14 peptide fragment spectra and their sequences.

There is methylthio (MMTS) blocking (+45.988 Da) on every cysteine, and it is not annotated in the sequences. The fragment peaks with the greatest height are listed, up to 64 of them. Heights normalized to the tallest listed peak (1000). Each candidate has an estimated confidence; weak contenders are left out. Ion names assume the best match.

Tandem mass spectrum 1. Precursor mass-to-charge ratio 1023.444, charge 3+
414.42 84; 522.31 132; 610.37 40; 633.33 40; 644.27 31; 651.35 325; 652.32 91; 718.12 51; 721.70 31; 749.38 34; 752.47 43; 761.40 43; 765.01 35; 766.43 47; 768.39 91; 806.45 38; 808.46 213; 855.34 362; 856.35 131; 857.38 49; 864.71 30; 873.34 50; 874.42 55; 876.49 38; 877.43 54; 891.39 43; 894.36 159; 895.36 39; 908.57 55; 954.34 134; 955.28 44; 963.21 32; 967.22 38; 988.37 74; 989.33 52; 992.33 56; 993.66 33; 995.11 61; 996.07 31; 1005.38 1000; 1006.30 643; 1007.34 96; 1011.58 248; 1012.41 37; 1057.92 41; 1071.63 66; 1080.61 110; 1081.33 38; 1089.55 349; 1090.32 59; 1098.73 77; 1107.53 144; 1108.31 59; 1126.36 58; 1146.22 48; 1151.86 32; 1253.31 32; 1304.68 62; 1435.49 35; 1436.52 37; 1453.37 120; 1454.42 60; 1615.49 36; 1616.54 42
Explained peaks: 765.01 (y16^2) | 768.39 (y8) | 808.46 (y17^2) | 855.34 (y9) | 856.35 (y9 M+1) | 873.34 (b9-H2O) | 891.39 (b9) | 908.57 (y19^2) | 954.34 (y10) | 955.28 (y10 M+1) | 992.33 (b10) | 1057.92 (b22^2) | 1080.61 (y23-H2O^2) | 1089.55 (y23^2) | 1107.53 (b23^2) | 1126.36 (y12) | 1146.22 (y24^2) | 1253.31 (b13) | 1435.49 (b15-H2O) | 1436.52 (b15-NH3) | 1453.37 (b15 or b31-NH3^2)
Sequence: SSNSSNNSITSSSSISSSNNTAVSSSSSESGK
Posterior probability: 0.90
PTMs: none
Matched intensity: 34%
Source protein: LsmAD domain-containing protein (BEMITA_LOCUS7116, A0A9P0CEA7)
Protein's organism: Bemisia tabaci

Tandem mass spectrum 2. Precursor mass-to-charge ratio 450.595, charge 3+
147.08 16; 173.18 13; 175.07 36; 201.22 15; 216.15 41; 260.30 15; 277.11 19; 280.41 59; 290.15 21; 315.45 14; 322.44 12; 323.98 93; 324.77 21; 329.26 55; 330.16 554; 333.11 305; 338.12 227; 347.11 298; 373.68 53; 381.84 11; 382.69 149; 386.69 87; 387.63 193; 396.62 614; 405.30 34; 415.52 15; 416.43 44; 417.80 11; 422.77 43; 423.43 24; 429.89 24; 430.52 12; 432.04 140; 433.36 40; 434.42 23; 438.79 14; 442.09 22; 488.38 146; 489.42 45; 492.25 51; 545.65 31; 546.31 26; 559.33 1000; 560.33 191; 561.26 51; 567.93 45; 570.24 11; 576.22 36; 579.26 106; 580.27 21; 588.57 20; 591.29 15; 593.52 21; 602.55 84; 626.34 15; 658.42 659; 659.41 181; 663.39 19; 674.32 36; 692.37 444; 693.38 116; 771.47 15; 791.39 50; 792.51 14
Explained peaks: 216.15 (b2) | 290.15 (b5^2) | 330.16 (y6^2) | 338.12 (b6-H2O^2 or b6-NH3^2) | 347.11 (b6^2) | 386.69 (y7^2) | 387.63 (b7-H2O^2 or b7-NH3^2) | 396.62 (b7^2) | 422.77 (b8-H2O^2) | 429.89 (y8^2) | 432.04 (b8^2) | 488.38 (y4) | 492.25 (b4) | 559.33 (y5) | 560.33 (y5 M+1) | 567.93 (y10^2) | 579.26 (b5) | 580.27 (b5 M+1) | 602.55 (b11^2) | 658.42 (y6) | 659.41 (y6 M+1) | 674.32 (b6-H2O) | 692.37 (b6) | 693.38 (b6 M+1) | 771.47 (y7) | 791.39 (b7) | 792.51 (b7 M+1)
Sequence: SKFESLVADLIK
Posterior probability: 0.99
PTMs: none
Matched intensity: 79%

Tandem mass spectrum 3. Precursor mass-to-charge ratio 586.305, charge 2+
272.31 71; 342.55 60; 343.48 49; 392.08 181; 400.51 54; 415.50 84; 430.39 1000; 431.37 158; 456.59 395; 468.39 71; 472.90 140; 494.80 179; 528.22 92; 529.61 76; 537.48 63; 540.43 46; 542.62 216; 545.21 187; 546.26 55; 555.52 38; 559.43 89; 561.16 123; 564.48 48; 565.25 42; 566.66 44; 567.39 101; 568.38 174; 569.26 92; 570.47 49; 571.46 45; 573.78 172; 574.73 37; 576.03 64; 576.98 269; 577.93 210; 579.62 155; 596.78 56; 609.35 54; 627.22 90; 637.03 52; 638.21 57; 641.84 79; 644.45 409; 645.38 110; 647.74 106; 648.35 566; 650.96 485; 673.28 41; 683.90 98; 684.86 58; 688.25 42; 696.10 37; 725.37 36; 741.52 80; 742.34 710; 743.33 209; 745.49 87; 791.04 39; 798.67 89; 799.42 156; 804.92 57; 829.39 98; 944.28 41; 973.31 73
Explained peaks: 415.50 (y8^2) | 430.39 (y4) | 431.37 (y4 M+1) | 472.90 (y9^2) | 528.22 (b5) | 545.21 (y5) | 546.26 (y5 M+1) | 609.35 (b6-H2O) | 627.22 (b6) | 644.45 (y6) | 645.38 (y6 M+1) | 725.37 (b7-NH3) | 742.34 (b7) | 743.33 (b7 M+1) | 829.39 (y8)
Sequence: LNDGKVDPTGR
Posterior probability: 0.99
PTMs: none
Matched intensity: 38%
Source protein: Regucalcin (BEMITA_LOCUS8780, A0A9P0AGF3)
Protein's organism: Bemisia tabaci

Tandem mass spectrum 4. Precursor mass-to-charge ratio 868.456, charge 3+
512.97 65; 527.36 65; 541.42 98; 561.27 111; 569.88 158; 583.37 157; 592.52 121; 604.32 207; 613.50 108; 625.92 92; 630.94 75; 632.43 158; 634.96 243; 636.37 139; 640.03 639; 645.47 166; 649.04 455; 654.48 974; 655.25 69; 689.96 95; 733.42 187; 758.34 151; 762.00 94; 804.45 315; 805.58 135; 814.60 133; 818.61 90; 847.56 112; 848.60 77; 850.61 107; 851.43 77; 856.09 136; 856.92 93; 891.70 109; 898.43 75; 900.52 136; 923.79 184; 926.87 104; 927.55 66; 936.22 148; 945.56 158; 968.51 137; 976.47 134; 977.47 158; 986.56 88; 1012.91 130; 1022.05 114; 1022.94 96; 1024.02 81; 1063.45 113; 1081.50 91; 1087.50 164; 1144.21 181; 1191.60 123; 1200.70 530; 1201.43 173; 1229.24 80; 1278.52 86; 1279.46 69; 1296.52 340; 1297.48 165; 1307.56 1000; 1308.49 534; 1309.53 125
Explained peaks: 541.42 (b9^2) | 561.27 (y5) | 569.88 (b10^2) | 613.50 (b11^2) | 632.43 (y6) | 640.03 (b12-H2O^2) | 649.04 (b12^2) | 654.48 (y13^2) | 689.96 (y14^2) | 733.42 (y7 or y15^2) | 758.34 (b6) | 762.00 (y16^2 or b14-H2O^2) | 804.45 (y8) | 805.58 (y8 M+1) | 814.60 (b15^2) | 818.61 (y17^2) | 856.09 (b16-H2O^2) | 900.52 (b17^2) | 923.79 (y19^2) | 936.22 (b18^2) | 968.51 (b8) | 976.47 (y10) | 986.56 (b19^2) | 1022.05 (b20^2) | 1063.45 (y11 or b9-H2O) | 1081.50 (b9) | 1087.50 (b21^2) | 1144.21 (b22^2) | 1200.70 (b23^2) | 1229.24 (b24^2) | 1296.52 (b12) | 1297.48 (b12 M+1) | 1307.56 (y13) | 1308.49 (y13 M+1)
Sequence: TNHEYLPILGSAPFSTAATAMLLGK
Posterior probability: 0.99
PTMs: none
Matched intensity: 71%
Source protein: Aspartate aminotransferase, cytoplasmic (BEMITA_LOCUS7730, A0A9P0AA42)
Protein's organism: Bemisia tabaci

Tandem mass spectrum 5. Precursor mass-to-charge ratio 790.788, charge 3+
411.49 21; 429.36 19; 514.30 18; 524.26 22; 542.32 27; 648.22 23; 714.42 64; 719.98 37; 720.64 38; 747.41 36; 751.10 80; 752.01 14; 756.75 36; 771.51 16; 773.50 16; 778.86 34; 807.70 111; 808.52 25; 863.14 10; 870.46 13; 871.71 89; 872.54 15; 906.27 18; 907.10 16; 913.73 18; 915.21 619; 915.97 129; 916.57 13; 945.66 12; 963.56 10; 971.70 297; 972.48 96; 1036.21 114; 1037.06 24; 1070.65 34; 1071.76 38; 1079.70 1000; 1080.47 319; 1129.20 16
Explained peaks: 524.26 (b5-H2O) | 542.32 (b5) | 648.22 (y18^3) | 719.98 (b13^2) | 751.10 (y14^2) | 807.70 (y15^2) | 871.71 (y16^2) | 915.21 (y17^2) | 971.70 (y18^2) | 1036.21 (y19^2) | 1070.65 (y20-H2O^2) | 1079.70 (y20^2)
Sequence: LVSEISQLNLLEVSELSGALKK
Posterior probability: 0.90
PTMs: none
Matched intensity: 69%
Source protein: 39S ribosomal protein L12, mitochondrial (BEMITA_LOCUS8063, A0A9P0AET8)
Protein's organism: Bemisia tabaci

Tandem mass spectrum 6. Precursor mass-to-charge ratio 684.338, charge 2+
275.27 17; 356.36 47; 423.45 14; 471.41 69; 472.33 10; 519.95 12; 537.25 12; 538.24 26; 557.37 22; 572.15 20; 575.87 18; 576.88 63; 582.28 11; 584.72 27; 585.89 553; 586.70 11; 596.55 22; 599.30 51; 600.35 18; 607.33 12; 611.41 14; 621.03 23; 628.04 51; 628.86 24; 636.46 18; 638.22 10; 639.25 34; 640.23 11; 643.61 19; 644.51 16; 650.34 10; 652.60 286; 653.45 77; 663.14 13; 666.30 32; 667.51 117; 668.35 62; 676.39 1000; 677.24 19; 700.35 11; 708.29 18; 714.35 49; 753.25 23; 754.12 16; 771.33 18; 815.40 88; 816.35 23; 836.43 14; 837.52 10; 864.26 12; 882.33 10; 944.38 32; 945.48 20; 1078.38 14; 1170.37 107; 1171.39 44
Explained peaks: 628.04 (y11^2) | 815.40 (b8-NH3) | 816.35 (b8-NH3 M+1)
Sequence: ISESDKTAIM[Oxidation]EK
Posterior probability: 0.90
PTMs: oxidation on M10
Matched intensity: 5%
Source protein: Heat shock 70 kDa protein cognate 4 (hsp70, Q45XA6)
Protein's organism: Bemisia tabaci

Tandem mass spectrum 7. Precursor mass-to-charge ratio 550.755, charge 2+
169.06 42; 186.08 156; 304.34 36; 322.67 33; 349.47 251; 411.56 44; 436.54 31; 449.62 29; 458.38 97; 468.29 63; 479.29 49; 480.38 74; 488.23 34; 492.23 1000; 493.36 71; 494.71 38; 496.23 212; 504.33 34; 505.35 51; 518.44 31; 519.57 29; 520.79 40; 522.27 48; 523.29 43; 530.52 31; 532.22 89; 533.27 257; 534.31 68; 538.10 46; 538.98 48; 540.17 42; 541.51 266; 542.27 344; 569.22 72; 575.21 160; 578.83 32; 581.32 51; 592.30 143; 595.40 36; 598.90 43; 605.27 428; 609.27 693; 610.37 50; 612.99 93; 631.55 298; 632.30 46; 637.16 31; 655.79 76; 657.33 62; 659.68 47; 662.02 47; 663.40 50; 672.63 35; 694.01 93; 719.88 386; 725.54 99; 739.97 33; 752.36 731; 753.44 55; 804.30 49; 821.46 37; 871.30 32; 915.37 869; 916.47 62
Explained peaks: 169.06 (b2-NH3) | 186.08 (b2) | 458.38 (y7^2) | 479.29 (b4-NH3) | 492.23 (y4) | 493.36 (y4 M+1) | 496.23 (b4) | 522.27 (y8^2) | 541.51 (precursor-H2O^2) | 581.32 (a5) | 592.30 (b5-NH3) | 605.27 (y5) | 609.27 (b5) | 610.37 (b5 M+1) | 752.36 (y6) | 753.44 (y6 M+1) | 915.37 (y7) | 916.47 (y7 M+1)
Sequence: GQYFLPACR
Posterior probability: 0.99
PTMs: only the fixed ones
Matched intensity: 58%

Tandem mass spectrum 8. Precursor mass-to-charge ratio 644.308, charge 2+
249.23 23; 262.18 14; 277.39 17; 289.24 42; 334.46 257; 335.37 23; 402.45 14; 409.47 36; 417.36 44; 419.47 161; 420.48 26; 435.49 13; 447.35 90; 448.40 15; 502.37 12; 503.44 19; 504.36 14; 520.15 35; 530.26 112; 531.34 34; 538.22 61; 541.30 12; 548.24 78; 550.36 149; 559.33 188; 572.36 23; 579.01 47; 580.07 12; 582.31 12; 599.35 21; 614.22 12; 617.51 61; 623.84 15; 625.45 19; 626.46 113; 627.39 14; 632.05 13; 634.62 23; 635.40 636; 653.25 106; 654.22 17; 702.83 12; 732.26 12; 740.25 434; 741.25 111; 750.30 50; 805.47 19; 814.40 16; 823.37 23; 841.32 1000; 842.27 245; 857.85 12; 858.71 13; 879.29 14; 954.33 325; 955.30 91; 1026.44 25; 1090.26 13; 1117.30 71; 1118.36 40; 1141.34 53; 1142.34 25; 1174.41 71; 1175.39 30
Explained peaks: 447.35 (b4) | 448.40 (b4 M+1) | 530.26 (b5-H2O) | 531.34 (b5-H2O M+1) | 538.22 (y4) | 548.24 (b5) | 550.36 (y9-H2O^2) | 559.33 (y9^2) | 635.40 (precursor-H2O^2) | 653.25 (y5) | 654.22 (y5 M+1) | 740.25 (y6) | 741.25 (y6 M+1) | 750.30 (b7) | 823.37 (y7-H2O) | 841.32 (y7) | 842.27 (y7 M+1) | 954.33 (y8) | 955.30 (y8 M+1) | 1026.44 (b9) | 1117.30 (y9) | 1118.36 (y9 M+1) | 1141.34 (b10) | 1142.34 (b10 M+1) | 1174.41 (y10) | 1175.39 (y10 M+1)
Sequence: LGYLTSDEFDK
Posterior probability: 0.99
PTMs: none
Matched intensity: 76%
Source protein: fumarate hydratase (BEMITA_LOCUS5487, A0A7S5HFZ5)
Protein's organism: Bemisia tabaci

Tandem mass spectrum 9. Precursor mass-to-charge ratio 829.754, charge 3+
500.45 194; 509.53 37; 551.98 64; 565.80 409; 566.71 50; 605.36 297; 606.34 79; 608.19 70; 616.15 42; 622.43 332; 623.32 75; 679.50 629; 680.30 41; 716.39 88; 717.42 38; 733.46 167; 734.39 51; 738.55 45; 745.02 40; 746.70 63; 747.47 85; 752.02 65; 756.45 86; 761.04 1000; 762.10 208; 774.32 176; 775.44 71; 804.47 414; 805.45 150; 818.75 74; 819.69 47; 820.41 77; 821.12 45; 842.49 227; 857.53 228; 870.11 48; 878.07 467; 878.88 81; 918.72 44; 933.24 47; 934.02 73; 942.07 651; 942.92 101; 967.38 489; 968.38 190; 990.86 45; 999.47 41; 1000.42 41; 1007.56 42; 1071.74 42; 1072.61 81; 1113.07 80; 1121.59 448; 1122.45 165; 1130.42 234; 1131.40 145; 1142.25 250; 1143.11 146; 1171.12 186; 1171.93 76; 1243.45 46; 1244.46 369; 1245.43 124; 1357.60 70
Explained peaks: 500.45 (b9^2) | 565.80 (b10^2) | 605.36 (y5) | 606.34 (y5 M+1) | 616.15 (b5) | 622.43 (b11^2) | 679.50 (y11^2 or b12^2) | 716.39 (y6-NH3 or y18^3) | 733.46 (y6) | 734.39 (y6 M+1) | 745.02 (y12^2) | 761.04 (b13^2) | 774.32 (b7) | 775.44 (b7 M+1) | 804.47 (y7) | 805.45 (y7 M+1) | 842.49 (b14^2) | 857.53 (y14^2) | 878.07 (b15^2) | 942.07 (b16^2) | 967.38 (y8) | 968.38 (y8 M+1) | 999.47 (b9) | 1121.59 (b19^2) | 1130.42 (y9 or b10) | 1171.12 (b20^2) | 1243.45 (b11) | 1244.46 (y10) | 1245.43 (y10 M+1)
Sequence: VLEHHSAPQMINYYAQPYVVK
Posterior probability: 0.99
PTMs: none
Matched intensity: 74%
Source protein: Cuticular protein (BEMITA_LOCUS11999, A0A9P0F5W7)
Protein's organism: Bemisia tabaci

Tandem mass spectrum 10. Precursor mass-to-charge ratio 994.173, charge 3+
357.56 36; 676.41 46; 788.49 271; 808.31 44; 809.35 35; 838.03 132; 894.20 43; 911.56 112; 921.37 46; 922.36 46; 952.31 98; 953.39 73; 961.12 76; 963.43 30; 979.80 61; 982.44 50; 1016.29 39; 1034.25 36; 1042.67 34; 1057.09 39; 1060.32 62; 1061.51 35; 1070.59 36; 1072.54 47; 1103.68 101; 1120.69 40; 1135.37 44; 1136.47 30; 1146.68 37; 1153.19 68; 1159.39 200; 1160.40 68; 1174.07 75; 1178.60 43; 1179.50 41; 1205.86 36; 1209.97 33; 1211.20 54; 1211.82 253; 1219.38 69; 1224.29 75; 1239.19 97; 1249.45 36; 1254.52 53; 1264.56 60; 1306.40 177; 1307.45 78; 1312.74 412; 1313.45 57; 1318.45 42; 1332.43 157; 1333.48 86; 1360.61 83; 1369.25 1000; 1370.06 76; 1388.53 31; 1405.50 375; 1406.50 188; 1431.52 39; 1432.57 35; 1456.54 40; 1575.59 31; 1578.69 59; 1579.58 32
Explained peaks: 788.49 (y14^2) | 838.03 (y15^2) | 911.56 (y16^2) | 952.31 (y17-NH3^2 or y17-H2O^2) | 961.12 (y17^2) | 1060.32 (b9) | 1061.51 (b9 M+1) | 1103.68 (y20^2) | 1135.37 (y10) | 1136.47 (y10 M+1) | 1153.19 (y21^2) | 1159.39 (b10) | 1160.40 (b10 M+1) | 1239.19 (b22^2) | 1264.56 (y11) | 1306.40 (b11) | 1307.45 (b11 M+1) | 1312.74 (b23^2) | 1369.25 (b24^2) | 1388.53 (b12-NH3) | 1405.50 (b12) | 1406.50 (b12 M+1) | 1575.59 (y14)
Sequence: FNDWIVGDLVFVPTIESETENAFLPK
Posterior probability: 0.90
PTMs: none
Matched intensity: 62%

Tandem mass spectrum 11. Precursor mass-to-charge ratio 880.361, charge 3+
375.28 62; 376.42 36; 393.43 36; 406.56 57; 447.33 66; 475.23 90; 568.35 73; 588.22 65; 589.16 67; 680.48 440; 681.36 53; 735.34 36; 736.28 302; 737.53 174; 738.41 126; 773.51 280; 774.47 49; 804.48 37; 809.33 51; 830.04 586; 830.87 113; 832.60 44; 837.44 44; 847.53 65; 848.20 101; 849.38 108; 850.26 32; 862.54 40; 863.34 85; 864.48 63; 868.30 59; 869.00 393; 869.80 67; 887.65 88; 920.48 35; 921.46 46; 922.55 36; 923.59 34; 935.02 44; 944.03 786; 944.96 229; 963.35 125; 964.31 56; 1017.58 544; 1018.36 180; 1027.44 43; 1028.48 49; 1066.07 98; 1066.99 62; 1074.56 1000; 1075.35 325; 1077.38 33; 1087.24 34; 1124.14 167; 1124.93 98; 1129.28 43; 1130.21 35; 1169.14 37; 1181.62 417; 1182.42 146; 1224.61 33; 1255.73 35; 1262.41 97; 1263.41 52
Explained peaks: 475.23 (b4-NH3) | 568.35 (y4) | 588.22 (b5-H2O) | 589.16 (b5-NH3) | 680.48 (y11^2) | 735.34 (b6-H2O) | 736.28 (b6-NH3) | 773.51 (y13^2) | 830.04 (y14^2) | 848.20 (b7-H2O) | 849.38 (b7-NH3) | 850.26 (b7-NH3 M+1) | 887.65 (y15^2) | 944.03 (y16^2) | 963.35 (b8-H2O) | 1017.58 (y17^2) | 1074.56 (y18^2) | 1124.14 (y19^2) | 1181.62 (y20^2)
Sequence: QCDVNFLDLADNVCGESRPFCR
Posterior probability: 0.99
PTMs: only the fixed ones
Matched intensity: 60%
Source protein: Uncharacterized protein (BEMITA_LOCUS10623, A0A9P0AI44)
Protein's organism: Bemisia tabaci

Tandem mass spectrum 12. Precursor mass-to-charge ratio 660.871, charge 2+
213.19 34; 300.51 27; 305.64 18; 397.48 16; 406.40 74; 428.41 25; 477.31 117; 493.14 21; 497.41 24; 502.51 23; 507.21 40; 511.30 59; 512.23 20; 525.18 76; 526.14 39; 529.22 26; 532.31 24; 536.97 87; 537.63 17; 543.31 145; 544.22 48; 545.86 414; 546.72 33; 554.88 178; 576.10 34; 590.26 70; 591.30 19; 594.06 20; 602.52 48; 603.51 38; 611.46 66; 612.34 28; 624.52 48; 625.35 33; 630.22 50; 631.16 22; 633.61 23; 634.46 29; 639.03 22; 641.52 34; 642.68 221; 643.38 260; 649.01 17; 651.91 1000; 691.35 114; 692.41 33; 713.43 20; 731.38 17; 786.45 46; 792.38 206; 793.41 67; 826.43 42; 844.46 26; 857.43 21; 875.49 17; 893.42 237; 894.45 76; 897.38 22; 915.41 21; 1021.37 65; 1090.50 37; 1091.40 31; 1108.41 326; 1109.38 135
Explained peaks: 213.19 (b2) | 477.31 (y5) | 529.22 (b5) | 545.86 (y11-H2O^2) | 554.88 (y11^2) | 590.26 (y6) | 591.30 (y6 M+1) | 611.46 (y12^2) | 630.22 (b6) | 631.16 (b6 M+1) | 651.91 (precursor-H2O^2) | 691.35 (y7) | 692.41 (y7 M+1) | 731.38 (b7) | 792.38 (y8) | 793.41 (y8 M+1) | 826.43 (b8-H2O) | 844.46 (b8) | 875.49 (y9-H2O) | 893.42 (y9) | 894.45 (y9 M+1) | 897.38 (b9-H2O) | 915.41 (b9) | 1021.37 (y10) | 1090.50 (y11-H2O) | 1108.41 (y11) | 1109.38 (y11 M+1)
Sequence: VLSQTTTIATGTK
Posterior probability: 0.99
PTMs: none
Matched intensity: 66%
Source protein: Dolichyl-diphosphooligosaccharide--protein glycosyltransferase subunit 1 (BEMITA_LOCUS14207, A0A9P0APJ3)
Protein's organism: Bemisia tabaci

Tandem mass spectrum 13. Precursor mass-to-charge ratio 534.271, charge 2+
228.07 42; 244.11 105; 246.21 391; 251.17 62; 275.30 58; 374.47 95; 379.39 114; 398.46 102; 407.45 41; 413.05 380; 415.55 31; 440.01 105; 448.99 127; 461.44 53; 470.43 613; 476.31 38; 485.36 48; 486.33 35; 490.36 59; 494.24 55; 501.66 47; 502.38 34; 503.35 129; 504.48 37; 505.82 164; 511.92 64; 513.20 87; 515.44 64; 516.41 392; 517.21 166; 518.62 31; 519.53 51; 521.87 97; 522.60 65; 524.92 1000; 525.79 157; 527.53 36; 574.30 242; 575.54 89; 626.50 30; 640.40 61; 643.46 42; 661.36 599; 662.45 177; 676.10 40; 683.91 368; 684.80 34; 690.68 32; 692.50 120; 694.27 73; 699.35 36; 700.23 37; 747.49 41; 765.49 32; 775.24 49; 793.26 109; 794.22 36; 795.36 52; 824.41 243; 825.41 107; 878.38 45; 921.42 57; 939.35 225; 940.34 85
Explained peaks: 244.11 (b3) | 275.30 (y2) | 413.05 (y7^2) | 470.43 (y8^2) | 485.36 (y4-H2O) | 494.24 (b5) | 503.35 (y4) | 504.48 (y4 M+1) | 505.82 (y9^2) | 524.92 (precursor-H2O^2) | 574.30 (y5) | 661.36 (y6) | 662.45 (y6 M+1) | 694.27 (b7) | 775.24 (b8-H2O) | 793.26 (b8) | 794.22 (b8 M+1) | 824.41 (y7) | 825.41 (y7 M+1) | 939.35 (y8) | 940.34 (y8 M+1)
Sequence: GADYSAEVKK
Posterior probability: 0.99
PTMs: none
Matched intensity: 55%
Source protein: Enoyl reductase (ER) domain-containing protein (BEMITA_LOCUS11031, A0A9P0F530)
Protein's organism: Bemisia tabaci

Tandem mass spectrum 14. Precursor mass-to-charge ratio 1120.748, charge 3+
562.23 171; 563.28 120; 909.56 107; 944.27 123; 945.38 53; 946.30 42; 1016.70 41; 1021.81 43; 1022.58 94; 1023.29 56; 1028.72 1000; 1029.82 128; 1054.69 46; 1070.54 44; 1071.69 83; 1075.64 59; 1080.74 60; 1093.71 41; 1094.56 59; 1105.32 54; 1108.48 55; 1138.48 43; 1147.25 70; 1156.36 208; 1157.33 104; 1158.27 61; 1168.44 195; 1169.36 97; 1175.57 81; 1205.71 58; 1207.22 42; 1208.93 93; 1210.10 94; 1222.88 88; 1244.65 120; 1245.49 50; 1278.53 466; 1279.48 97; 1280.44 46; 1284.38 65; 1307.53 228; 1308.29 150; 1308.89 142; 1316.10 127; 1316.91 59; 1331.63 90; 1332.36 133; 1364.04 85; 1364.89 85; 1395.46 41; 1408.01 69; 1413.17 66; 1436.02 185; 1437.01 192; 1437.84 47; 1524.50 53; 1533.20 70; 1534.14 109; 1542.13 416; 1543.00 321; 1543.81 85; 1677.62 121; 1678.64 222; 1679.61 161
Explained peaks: 944.27 (y7) | 945.38 (y7 M+1) | 1022.58 (b26^3 or y26-H2O^3) | 1147.25 (y18^2) | 1156.36 (y9) | 1157.33 (y9 M+1) | 1208.93 (b21^2) | 1278.53 (y20^2) | 1284.38 (y10) | 1307.53 (y21^2) | 1332.36 (a13) | 1364.04 (y22^2) | 1395.46 (y11-H2O) | 1436.02 (y24^2) | 1542.13 (y26^2)
Sequence: CKPDGSIGNCCSGYCFQEKPDWEYGICK
Posterior probability: 0.90
PTMs: only the fixed ones
Matched intensity: 30%
Source protein: Putative antimicrobial knottin protein Btk-4 (btk-4, Q2PQC7)
Protein's organism: Bemisia tabaci

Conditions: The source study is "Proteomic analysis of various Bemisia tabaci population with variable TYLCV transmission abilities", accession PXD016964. Sample organism: Bemisia tabaci. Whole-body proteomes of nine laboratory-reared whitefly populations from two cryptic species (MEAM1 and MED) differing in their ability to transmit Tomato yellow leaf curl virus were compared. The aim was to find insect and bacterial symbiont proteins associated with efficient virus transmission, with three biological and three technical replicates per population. Experimental condition: material: whole adult insects; medium: cotton seedlings. Proteins were subjected to digestion with trypsin. MS instrument: LTQ Orbitrap Velos. MS2 resolution: low (0.5 m/z tolerance).